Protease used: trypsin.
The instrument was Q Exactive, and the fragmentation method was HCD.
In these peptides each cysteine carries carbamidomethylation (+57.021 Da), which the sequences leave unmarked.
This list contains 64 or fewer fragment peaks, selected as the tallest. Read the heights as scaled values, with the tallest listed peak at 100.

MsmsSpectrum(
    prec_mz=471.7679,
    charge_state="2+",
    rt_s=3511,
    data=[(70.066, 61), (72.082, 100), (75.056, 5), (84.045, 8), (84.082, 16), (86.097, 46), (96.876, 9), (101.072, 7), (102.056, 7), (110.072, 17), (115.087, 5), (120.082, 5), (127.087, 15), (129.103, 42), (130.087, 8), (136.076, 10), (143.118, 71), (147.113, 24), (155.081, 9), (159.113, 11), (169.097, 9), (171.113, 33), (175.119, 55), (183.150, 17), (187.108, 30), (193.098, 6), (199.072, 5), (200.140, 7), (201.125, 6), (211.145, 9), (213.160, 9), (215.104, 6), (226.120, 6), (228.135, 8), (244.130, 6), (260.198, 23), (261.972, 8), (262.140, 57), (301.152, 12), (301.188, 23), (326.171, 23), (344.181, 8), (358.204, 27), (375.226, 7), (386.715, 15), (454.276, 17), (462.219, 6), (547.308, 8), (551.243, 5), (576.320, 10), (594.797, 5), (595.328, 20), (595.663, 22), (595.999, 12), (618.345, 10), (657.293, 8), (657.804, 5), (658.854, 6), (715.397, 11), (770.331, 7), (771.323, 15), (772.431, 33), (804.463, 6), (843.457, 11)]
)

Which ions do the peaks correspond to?
| m/z | ion |
|---|---|
| 147.113 | y1 |
| 547.308 | y5 |
| 618.345 | y6 |
| 715.397 | y7 |
| 358.204 | y7(2+) |
| 386.715 | y8(2+) |
| 843.457 | y9 |
| 171.113 | b2 |
| 228.135 | b3 |
| 129.103 | y1-H2O |
| 130.087 | y1-NH3 |
| 201.125 | y2-NH3 |
| 301.188 | y3-H2O |
| 143.118 | a2 |
| 200.140 | a3 |
| 127.087 | internal GP-CO |
| 155.081 | internal GP |
| 169.097 | internal PA |
| 226.120 | internal AGP |
| 70.066 | imm(P) |
| 72.082 | imm(V) |
| 84.045 | imm(E-H2O) |
| 84.082 | imm(K-NH3) |
| 102.056 | imm(E) |

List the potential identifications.
VAGPAEVTAK - confident, 99%

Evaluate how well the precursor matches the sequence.
That is an error of +3.2 ppm, since the calculated m/z is 471.7664.

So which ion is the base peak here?
Identity of m/z 72.082: imm(V) - the immonium ion of valine.

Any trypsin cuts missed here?
Zero.

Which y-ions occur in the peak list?
y1, y5, y6, y7, y8 and y9.